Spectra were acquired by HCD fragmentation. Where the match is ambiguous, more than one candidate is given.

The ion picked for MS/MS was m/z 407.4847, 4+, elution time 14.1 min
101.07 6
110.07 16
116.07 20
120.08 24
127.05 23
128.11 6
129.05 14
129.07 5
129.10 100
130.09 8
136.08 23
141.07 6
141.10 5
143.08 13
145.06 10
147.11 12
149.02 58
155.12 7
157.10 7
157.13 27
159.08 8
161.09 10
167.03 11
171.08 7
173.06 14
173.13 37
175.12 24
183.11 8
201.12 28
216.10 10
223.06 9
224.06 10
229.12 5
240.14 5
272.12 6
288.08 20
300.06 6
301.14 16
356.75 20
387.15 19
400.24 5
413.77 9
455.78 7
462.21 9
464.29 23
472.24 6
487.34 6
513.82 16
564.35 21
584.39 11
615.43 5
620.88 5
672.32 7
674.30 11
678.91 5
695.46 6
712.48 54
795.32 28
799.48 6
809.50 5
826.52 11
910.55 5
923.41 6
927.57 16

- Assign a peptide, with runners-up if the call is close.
  VGDDLTVTNPKRIAK
Probability: 0.99

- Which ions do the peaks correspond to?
  y1 = 147.11, y4 = 487.34, y5 = 615.43, y6 = 712.48, y6++ = 356.75, y7 = 826.52, y7++ = 413.77, y8 = 927.57, y8++ = 464.29, y9++ = 513.82, y10++ = 564.35, y11++ = 620.88, b2 = 157.10, b3 = 272.12, b4 = 387.15, y1-NH3 = 130.09, y2-NH3 = 201.12, y6-NH3 = 695.46, y7-NH3 = 809.50, y8-NH3 = 910.55, y8-NH3++ = 455.78, a2 = 129.10, internal-GD-CO = 145.06, internal-GD = 173.06, internal-TN = 216.10, internal-DL = 229.12, internal-GDD = 288.08

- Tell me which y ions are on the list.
  y1, y4, y5, y6, y7, y8, y9, y10 and y11.

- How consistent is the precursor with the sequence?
  The calculated value is m/z 407.4848, and the resulting error is -0.2 ppm.

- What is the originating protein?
  Alpha-enolase (ENO1, P06733), residues 316 to 330.

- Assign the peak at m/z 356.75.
  m/z 356.75 = y6++; the last 6 residues (PKRIAK), charge 2+.